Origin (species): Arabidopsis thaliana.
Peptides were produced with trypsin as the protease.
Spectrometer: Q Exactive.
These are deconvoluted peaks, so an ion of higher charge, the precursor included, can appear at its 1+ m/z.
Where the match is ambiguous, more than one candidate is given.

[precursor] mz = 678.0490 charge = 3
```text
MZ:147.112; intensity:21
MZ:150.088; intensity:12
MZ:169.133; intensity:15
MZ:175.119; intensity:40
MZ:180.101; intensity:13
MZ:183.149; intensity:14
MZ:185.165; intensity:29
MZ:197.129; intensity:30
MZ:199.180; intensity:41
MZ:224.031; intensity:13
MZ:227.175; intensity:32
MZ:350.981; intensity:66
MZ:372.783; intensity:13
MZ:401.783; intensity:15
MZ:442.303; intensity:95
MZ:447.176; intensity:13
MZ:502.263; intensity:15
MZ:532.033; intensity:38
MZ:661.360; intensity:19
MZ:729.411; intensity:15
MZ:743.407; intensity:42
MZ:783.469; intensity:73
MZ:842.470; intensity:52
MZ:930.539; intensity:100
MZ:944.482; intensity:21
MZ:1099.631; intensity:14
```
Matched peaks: 147.112 y(1) | 169.133 int. VP-CO | 197.129 int. VP | 199.180 a(2) | 227.175 b(2) | 442.303 y(4) | 743.407 b(7) | 783.469 y(8) | 842.470 b(8) | 930.539 y(9)
Shortlist:
#1 ILLQM[+15.9949]GAVLM[+15.9949]FGGQVPVVK, 90%
PTMs: oxidation on M5 and oxidation on M10
Formula: C93H158N22O24S2